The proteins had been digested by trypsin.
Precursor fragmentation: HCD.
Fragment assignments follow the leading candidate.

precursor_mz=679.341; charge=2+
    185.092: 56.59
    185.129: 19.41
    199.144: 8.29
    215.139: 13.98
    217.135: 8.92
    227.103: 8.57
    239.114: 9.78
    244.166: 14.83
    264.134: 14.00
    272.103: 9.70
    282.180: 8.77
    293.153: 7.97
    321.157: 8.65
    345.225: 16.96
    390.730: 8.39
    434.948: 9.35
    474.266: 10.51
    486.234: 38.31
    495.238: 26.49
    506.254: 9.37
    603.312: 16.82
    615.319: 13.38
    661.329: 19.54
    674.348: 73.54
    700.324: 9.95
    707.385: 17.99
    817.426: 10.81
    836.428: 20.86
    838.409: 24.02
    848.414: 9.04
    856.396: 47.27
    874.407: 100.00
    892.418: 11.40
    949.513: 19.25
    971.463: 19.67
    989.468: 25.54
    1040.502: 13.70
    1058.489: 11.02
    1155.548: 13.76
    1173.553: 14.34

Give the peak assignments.
345.23 is y(3), 474.27 is y(4), 603.31 is y(5), 674.35 is y(6), 892.42 is y(7), 989.47 is y(8), 495.24 is y(8)++, 1173.55 is y(10), 185.13 is b(2), 282.18 is b(3), 874.41 is y(7)-H2O, 971.46 is y(8)-H2O, 486.23 is y(8)-H2O++, 1058.49 is y(9)-H2O, 1155.55 is y(10)-H2O, 185.09 is internal PS

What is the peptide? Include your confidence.
ALPSPW[+31.9898]AEEVAR [high, 90%]